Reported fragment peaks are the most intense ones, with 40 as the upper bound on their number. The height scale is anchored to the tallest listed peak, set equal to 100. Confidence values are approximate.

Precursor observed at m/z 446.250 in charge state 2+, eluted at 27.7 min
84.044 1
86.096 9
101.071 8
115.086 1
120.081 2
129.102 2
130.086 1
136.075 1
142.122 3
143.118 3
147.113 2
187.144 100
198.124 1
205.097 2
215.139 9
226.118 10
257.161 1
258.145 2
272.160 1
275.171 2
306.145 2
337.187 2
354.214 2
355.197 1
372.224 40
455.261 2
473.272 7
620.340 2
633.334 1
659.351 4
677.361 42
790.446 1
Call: TIGFTPQK
Conf.: confident
Modifications: none | Monoisotopic mass: 890.4862 Da | Cleavages seen: 7 of 7 | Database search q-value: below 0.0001 | Order taken from the database: none
Assigned peaks: immonium Q-NH3 (84.044) | immonium L/I (86.096) | immonium Q (101.071) | immonium F (120.081) | y1-H2O+ (129.102) | y1-NH3+ (130.086) | y1+ (147.113) | a2+ (187.144) | internal-PQ-CO (198.124) | internal-GF (205.097) | b2+ (215.139) | internal-PQ (226.118) | y2-H2O+ (257.161) | y2-NH3+ (258.145) | b3+ (272.160) | y2+ (275.171) | internal-GFT (306.145) | y3-H2O+ (354.214) | y3-NH3+ (355.197) | y3+ (372.224) | y4-H2O+ (455.261) | y4+ (473.272) | y5+ (620.340) | y6-H2O+ (659.351) | y6+ (677.361) | y7+ (790.446)

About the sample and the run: Taxonomy: Prevotella intermedia ATCC 25611 = DSM 20706. Conditions of this sample: strain: ATCC 25611. Proteolytic enzyme: trypsin. Acquisition instrument: Orbitrap Fusion Lumos.